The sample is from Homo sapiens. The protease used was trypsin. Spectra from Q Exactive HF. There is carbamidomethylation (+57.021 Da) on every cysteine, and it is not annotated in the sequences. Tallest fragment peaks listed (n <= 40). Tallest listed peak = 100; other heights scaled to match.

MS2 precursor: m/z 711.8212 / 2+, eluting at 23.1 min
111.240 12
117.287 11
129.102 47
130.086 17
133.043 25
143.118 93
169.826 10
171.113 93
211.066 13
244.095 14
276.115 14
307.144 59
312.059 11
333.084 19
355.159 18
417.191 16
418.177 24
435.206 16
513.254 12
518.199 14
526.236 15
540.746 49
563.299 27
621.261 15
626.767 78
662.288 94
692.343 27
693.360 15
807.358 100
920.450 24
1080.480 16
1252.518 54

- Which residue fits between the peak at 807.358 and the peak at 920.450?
  That is a gap of 113.092, so it matches leucine or isoleucine (L/I) (residue mass 113.084).

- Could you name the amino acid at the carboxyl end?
  Lysine, i.e. K.

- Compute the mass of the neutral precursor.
  1421.628 Da, the result of (m/z minus 1.00728) times 2.

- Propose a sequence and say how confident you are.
  VAGDCLDEKQCK
Match probability: 99%

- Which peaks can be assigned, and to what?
  307.144 y2; 435.206 y3; 563.299 y4; 692.343 y5; 807.358 y6; 920.450 y7; 1080.480 y8; 540.746 y8^2; 1252.518 y10; 626.767 y10^2; 662.288 y11^2; 171.113 b2; 129.102 y1-H2O; 130.086 y1-NH3; 417.191 y3-H2O; 418.177 y3-NH3; 143.118 a2; 244.095 int. AGD; 333.084 int. GDC; 133.043 immonium C(cam)